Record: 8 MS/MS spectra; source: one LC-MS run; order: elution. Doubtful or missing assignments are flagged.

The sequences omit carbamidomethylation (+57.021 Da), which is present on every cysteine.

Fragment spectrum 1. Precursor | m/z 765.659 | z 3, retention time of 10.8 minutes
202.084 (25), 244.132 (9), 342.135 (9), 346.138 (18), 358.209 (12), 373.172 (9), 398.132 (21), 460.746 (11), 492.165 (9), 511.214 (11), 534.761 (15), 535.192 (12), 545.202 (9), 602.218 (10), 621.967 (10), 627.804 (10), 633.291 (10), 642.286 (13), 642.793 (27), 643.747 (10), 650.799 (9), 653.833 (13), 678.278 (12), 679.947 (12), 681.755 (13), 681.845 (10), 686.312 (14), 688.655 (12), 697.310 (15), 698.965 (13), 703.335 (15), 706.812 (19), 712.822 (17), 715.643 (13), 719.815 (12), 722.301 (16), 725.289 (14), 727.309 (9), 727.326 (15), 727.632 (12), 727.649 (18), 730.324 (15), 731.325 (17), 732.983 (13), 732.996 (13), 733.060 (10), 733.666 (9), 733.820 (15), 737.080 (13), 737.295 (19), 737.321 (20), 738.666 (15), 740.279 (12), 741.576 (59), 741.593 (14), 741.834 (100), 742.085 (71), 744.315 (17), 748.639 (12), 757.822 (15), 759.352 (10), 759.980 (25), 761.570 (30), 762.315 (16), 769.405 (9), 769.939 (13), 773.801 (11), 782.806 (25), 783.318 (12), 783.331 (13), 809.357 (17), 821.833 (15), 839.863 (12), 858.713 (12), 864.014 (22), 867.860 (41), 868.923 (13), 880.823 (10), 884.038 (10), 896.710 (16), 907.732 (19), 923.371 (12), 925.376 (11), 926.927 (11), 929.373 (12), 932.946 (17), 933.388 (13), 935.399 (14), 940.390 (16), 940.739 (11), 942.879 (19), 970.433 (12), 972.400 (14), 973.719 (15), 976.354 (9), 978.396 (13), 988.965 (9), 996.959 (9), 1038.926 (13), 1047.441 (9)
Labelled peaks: 642.286 = y(12) 2+, 782.806 = y(15) 2+, 867.860 = y(17) 2+, 1047.441 = y(21) 2+, 727.632 = y(22) 3+, 202.084 = b(2), 346.138 = b(4), 731.325 = b(8), 244.132 = y(2)-NH3, 633.291 = y(12)-H2O 2+, 733.820 = y(15)-H3PO4 2+, 773.801 = y(15)-H2O 2+, 923.371 = y(18)-NH3 2+, 1038.926 = y(21)-NH3 2+, 809.357 = b(18)-H3PO4 2+, 933.388 = b(20)-H3PO4 2+, 703.335 = a(8), 732.996 = parent-H3PO4 3+, 744.315 = parent-CH4SO 3+, 759.980 = parent-NH3 3+
Candidate: NSGSSQGLGGS[Phospho]PGSHSHTTM[Oxidation]ANK, tentative, 55%; else NSGSSQGLGGSPGSHS[Phospho]HTTM[Oxidation]ANK, speculative, 15%; else NSGSSQGLGGSPGS[Phospho]HSHTTM[Oxidation]ANK, speculative, 10%; else NSGSSQGLGGSPGSHSHT[Phospho]TM[Oxidation]ANK, speculative, 5%; else none of these, speculative, 15%

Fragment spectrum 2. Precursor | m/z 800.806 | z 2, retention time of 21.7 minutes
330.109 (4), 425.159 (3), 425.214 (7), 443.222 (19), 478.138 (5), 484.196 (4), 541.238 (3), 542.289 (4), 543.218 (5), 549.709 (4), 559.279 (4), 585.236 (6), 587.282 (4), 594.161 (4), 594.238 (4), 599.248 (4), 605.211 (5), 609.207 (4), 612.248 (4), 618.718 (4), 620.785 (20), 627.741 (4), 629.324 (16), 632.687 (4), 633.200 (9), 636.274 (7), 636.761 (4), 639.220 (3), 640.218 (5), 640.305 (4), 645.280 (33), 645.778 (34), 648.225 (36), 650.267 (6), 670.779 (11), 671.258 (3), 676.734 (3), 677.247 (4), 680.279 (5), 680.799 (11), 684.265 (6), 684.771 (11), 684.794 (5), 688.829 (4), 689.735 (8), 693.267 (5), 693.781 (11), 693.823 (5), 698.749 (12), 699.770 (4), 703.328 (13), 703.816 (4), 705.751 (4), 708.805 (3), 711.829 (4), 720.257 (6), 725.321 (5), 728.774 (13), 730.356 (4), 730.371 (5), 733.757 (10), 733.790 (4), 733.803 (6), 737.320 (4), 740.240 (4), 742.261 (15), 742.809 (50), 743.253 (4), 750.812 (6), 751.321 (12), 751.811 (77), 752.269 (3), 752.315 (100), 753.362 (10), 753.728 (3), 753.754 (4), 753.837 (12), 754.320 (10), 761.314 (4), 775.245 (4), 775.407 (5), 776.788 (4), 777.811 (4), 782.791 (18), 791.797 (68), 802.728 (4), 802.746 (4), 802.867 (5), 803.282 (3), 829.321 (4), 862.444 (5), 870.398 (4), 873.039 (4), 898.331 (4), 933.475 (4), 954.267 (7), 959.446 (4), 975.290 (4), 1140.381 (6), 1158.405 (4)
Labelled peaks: 443.222 = y(4), 542.289 = y(5), 629.324 = y(6), 730.371 = y(7), 645.280 = y(12) 2+, 728.774 = y(13) 2+, 633.200 = b(6), 648.225 = b(12) 2+, 698.749 = b(13) 2+, 742.261 = b(14) 2+, 425.214 = y(4)-H2O, 636.274 = y(12)-H2O 2+, 478.138 = b(5)-H2O, 954.267 = b(9)-H2O, 1140.381 = b(11)-H2O, 639.220 = b(12)-H2O 2+, 689.735 = b(13)-H2O 2+, 693.267 = b(14)-H3PO4 2+, 605.211 = a(6), 751.811 = parent-H3PO4 2+, 791.797 = parent-H2O 2+, 645.778 = y(12) 2+ M+1, 752.315 = parent-H3PO4 2+ M+1
Candidate: GSS[Phospho]PSHS[Phospho]ATSVHTSV, tentative, 55%; else GSSPS[Phospho]HS[Phospho]ATSVHTSV, tentative, 40%

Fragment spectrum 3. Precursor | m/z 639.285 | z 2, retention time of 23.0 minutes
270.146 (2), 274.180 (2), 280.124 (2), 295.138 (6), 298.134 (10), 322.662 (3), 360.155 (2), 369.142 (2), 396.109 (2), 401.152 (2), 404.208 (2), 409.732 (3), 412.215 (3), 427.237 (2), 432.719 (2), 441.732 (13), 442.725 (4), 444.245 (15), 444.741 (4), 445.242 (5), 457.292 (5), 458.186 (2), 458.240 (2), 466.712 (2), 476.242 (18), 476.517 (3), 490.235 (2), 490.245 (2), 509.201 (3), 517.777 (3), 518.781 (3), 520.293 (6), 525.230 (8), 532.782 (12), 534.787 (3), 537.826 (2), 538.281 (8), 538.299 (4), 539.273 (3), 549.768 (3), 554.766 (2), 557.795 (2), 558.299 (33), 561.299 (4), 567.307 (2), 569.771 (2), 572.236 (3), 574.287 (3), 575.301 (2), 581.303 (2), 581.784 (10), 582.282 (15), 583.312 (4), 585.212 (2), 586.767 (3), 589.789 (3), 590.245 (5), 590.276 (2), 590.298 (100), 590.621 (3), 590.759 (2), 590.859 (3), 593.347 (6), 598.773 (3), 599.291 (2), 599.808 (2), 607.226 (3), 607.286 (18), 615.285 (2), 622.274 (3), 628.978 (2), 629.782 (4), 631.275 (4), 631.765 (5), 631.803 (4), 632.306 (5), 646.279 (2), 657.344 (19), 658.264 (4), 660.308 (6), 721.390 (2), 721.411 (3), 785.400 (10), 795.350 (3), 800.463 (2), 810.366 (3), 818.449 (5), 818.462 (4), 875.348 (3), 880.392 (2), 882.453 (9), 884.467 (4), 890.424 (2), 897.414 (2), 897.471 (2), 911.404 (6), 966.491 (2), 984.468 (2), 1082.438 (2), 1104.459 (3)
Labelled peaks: 520.293 = y(4), 657.344 = y(5), 785.400 = y(6), 882.453 = y(7), 441.732 = y(7) 2+, 525.230 = y(8) 2+, 396.109 = b(3), 593.347 = y(5)-CH4SO, 818.462 = y(7)-CH4SO, 409.732 = y(7)-CH4SO 2+, 476.242 = y(8)-H3PO4 2+, 532.782 = y(9)-H3PO4 2+, 298.134 = b(3)-H3PO4, 660.308 = b(6)-H3PO4, 590.298 = parent-H3PO4 2+, 607.286 = parent-CH4SO 2+
Candidate: DLS[Phospho]PQHM[Oxidation]VVR, firm, 99%

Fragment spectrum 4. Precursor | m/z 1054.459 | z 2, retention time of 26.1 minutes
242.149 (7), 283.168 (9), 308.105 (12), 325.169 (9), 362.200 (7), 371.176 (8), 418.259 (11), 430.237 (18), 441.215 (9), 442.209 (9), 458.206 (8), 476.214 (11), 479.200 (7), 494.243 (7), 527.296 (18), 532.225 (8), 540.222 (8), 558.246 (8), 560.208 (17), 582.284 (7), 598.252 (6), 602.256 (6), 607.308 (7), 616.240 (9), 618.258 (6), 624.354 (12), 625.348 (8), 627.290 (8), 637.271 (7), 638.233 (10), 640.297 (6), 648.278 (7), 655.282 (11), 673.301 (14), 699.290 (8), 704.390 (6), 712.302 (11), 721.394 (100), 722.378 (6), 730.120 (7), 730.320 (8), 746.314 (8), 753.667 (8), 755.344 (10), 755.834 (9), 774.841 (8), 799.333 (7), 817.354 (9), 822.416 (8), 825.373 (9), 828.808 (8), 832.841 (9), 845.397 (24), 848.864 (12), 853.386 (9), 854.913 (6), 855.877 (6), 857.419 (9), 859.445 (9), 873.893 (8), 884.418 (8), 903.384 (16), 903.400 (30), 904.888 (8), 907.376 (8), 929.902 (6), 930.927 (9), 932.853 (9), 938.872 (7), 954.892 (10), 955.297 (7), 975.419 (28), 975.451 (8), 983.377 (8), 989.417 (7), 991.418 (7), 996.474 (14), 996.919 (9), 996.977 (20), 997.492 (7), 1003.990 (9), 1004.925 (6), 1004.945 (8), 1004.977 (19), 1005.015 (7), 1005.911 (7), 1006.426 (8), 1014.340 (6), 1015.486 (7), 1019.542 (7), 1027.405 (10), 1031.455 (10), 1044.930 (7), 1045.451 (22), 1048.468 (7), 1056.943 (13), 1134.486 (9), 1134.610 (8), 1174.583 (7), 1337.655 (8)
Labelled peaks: 430.237 = y(4), 527.296 = y(5), 624.354 = y(6), 721.394 = y(7), 975.419 = y(9), 774.841 = y(16) 2+, 903.400 = y(18) 2+, 560.208 = b(6), 673.301 = b(7), 730.320 = b(8), 817.354 = b(9), 991.418 = b(11), 607.308 = y(6)-NH3, 1019.542 = y(11)-H3PO4, 637.271 = y(13)-H2O 2+, 1337.655 = y(15)-H3PO4, 655.282 = b(7)-H2O, 712.302 = b(8)-H2O, 799.333 = b(9)-H2O, 1045.451 = parent-H2O 2+, 371.176 = internal-PCL, 458.206 = internal-SPCL
Candidate: AGSSPCLGSSSAASS[Phospho]PPPPASR, fair, 80%; else AGSSPCLGSSSAAS[Phospho]SPPPPASR, speculative, 15%

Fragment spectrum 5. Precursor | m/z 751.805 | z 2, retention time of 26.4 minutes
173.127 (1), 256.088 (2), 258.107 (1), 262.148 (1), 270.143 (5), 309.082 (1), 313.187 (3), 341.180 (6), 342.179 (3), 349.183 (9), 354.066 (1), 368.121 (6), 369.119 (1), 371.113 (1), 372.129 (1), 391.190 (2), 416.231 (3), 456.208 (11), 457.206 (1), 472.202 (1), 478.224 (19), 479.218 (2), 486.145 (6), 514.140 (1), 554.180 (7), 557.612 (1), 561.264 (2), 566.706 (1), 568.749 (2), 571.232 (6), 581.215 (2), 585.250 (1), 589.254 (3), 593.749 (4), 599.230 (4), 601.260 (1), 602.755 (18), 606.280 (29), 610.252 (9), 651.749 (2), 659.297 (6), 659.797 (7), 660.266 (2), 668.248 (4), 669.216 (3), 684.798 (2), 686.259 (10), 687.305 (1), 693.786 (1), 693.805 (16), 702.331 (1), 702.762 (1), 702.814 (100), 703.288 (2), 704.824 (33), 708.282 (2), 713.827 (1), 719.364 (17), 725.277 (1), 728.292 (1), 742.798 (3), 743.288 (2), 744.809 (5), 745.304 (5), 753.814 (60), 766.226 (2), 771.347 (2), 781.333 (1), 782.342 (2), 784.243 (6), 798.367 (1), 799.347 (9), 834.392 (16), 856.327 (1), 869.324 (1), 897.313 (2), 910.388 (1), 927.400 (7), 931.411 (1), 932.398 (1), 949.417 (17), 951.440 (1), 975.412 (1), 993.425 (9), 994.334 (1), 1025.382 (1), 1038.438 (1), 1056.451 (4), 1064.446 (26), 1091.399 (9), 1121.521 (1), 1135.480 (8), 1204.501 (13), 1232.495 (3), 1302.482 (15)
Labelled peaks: 262.148 = y(2), 349.183 = y(3), 478.224 = y(4), 606.280 = y(5), 719.364 = y(6), 834.392 = y(7), 949.417 = y(8), 1064.446 = y(9), 1135.480 = y(10), 1302.482 = y(11), 651.749 = y(11) 2+, 708.282 = y(12) 2+, 368.121 = b(3), 554.180 = b(5), 669.216 = b(6), 784.243 = b(7), 897.313 = b(8), 1025.382 = b(9), 589.254 = y(5)-NH3, 702.331 = y(6)-NH3, 931.411 = y(8)-H2O, 932.398 = y(8)-NH3, 1204.501 = y(11)-H3PO4, 602.755 = y(11)-H3PO4 2+, 659.297 = y(12)-H3PO4 2+, 270.143 = b(3)-H3PO4, 341.180 = b(4)-H3PO4, 456.208 = b(5)-H3PO4, 571.232 = b(6)-H3PO4, 686.259 = b(7)-H3PO4, 766.226 = b(7)-H2O, 799.347 = b(8)-H3PO4, 927.400 = b(9)-H3PO4, 1056.451 = b(10)-H3PO4, 173.127 = a(2), 869.324 = a(8), 702.814 = parent-H3PO4 2+, 742.798 = parent-H2O 2+, 743.288 = parent-NH3 2+, 258.107 = internal-QE, 354.066 = internal-S[Phospho]AD, 472.202 = internal-DDLQ, 659.797 = y(12)-H3PO4 2+ M+1
Candidate: SIS[Phospho]ADDDLQESSR, firm, 99%

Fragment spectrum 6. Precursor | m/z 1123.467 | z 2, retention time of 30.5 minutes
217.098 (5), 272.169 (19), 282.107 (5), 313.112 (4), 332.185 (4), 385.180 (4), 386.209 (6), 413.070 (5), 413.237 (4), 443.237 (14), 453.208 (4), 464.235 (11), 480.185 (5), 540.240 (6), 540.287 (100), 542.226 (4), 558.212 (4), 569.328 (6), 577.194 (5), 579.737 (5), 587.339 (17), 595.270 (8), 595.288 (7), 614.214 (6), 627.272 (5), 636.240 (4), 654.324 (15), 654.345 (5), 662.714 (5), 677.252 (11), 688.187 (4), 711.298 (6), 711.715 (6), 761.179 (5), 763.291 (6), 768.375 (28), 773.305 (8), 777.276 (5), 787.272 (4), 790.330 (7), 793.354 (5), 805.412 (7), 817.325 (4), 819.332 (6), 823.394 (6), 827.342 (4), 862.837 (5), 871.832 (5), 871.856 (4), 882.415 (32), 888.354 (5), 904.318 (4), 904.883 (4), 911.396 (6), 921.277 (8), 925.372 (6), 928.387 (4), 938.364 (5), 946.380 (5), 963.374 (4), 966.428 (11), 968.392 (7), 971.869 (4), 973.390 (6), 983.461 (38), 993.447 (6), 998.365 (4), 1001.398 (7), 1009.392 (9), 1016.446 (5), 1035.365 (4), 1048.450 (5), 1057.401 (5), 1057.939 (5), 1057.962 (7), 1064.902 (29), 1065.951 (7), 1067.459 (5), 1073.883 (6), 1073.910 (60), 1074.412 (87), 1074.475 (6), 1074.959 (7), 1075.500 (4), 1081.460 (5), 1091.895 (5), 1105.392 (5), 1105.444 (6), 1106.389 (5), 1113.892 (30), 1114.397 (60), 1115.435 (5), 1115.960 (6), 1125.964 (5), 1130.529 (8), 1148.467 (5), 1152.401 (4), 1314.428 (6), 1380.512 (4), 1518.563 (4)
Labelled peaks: 272.169 = y(2), 386.209 = y(3), 443.237 = y(4), 540.287 = y(5), 654.324 = y(6), 768.375 = y(7), 882.415 = y(8), 983.461 = y(9), 1130.529 = y(10), 966.428 = y(9)-NH3, 1001.398 = y(17)-NH3 2+, 1057.939 = y(18)-H2O 2+, 540.240 = b(5)-H2O, 627.272 = b(6)-H3PO4, 790.330 = b(7)-H3PO4, 1074.475 = parent-H3PO4 2+
Candidate: LNSQDS[Phospho]YNNFTNNNPGNPR, fair, 65%; else LNS[Phospho]QDSYNNFTNNNPGNPR, speculative, 30%

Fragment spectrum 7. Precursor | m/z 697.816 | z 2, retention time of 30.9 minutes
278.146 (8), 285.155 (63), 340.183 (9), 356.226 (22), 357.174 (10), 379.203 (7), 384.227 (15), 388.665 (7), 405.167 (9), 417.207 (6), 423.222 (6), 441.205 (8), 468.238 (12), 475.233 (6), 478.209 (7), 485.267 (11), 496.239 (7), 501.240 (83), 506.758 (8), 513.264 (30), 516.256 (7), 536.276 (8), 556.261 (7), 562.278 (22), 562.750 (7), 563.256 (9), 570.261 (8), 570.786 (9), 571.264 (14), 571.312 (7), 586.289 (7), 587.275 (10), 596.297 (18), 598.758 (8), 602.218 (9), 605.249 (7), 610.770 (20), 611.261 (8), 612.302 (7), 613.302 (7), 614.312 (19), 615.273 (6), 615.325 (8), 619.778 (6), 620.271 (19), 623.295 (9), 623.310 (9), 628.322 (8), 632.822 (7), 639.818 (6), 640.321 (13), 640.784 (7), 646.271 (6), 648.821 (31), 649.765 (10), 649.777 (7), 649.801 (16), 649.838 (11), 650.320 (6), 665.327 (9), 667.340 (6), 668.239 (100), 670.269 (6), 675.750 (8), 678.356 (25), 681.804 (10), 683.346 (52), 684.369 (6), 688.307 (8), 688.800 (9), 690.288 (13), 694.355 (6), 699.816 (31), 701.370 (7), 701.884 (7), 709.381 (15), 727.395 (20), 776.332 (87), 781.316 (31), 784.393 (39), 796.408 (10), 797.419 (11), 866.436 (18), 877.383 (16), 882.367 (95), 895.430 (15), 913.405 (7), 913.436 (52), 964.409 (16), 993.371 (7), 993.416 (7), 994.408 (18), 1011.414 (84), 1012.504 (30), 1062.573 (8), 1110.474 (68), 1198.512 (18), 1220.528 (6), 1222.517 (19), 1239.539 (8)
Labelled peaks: 501.240 = y(5), 668.239 = y(6), 781.316 = y(7), 882.367 = y(8), 1011.414 = y(9), 1110.474 = y(10), 619.778 = y(11) 2+, 285.155 = b(3), 384.227 = b(4), 513.264 = b(5), 614.312 = b(6), 727.395 = b(7), 1220.528 = b(12), 570.261 = y(6)-H3PO4, 683.346 = y(7)-H3PO4, 784.393 = y(8)-H3PO4, 913.436 = y(9)-H3PO4, 993.416 = y(9)-H2O, 1012.504 = y(10)-H3PO4, 506.758 = y(10)-H3PO4 2+, 570.786 = y(11)-H3PO4 2+, 610.770 = y(11)-H2O 2+, 611.261 = y(11)-NH3 2+, 496.239 = b(5)-NH3, 596.297 = b(6)-H2O, 709.381 = b(7)-H2O, 796.408 = b(8)-H3PO4, 356.226 = a(4), 485.267 = a(5), 648.821 = parent-H3PO4 2+, 357.174 = internal-QVE
Candidate: GVQVETIS[Phospho]PGDGR, firm, 99%

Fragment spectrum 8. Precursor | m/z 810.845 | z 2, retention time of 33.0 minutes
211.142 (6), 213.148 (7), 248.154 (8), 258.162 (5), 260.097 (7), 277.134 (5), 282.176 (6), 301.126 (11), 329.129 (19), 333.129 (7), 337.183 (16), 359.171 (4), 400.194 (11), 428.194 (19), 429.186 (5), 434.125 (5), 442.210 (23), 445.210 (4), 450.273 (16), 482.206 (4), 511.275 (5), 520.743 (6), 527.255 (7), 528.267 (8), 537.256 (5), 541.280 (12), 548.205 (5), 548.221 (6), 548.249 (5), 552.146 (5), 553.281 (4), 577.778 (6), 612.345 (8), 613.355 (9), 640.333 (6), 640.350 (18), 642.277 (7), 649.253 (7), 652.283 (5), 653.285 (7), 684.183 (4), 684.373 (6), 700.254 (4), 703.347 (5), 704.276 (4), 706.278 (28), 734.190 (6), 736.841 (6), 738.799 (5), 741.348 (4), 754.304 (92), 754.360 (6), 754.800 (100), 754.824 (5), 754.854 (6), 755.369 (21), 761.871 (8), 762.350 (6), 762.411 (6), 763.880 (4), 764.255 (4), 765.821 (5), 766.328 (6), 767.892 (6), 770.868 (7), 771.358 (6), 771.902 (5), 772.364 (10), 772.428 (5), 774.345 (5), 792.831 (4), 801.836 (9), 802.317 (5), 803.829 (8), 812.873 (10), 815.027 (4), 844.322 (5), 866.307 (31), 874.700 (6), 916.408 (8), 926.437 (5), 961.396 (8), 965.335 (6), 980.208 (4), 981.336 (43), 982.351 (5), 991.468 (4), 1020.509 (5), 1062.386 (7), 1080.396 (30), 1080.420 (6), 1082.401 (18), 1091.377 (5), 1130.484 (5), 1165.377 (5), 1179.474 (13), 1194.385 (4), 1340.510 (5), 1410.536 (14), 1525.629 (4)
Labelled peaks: 548.205 = y(4), 649.253 = y(5), 706.278 = y(6), 866.307 = y(7), 981.336 = y(8), 1080.396 = y(9), 1179.474 = y(10), 1410.536 = y(12), 754.304 = y(13) 2+, 211.142 = b(2), 282.176 = b(3), 442.210 = b(4), 541.280 = b(5), 640.350 = b(6), 755.369 = b(7), 1130.484 = b(11), 1062.386 = y(9)-H2O, 801.836 = parent-H2O 2+, 802.317 = parent-NH3 2+, 329.129 = internal-PAC, 359.171 = internal-CVV, 428.194 = internal-PACV, 754.800 = y(13) 2+ M+1
Candidate: LPACVVDCGTGY[Phospho]TK, firm, 99%

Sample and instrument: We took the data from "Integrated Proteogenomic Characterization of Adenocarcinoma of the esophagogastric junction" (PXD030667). Organism: Homo sapiens. Digest: trypsin. Instrument for these spectra: autoflex.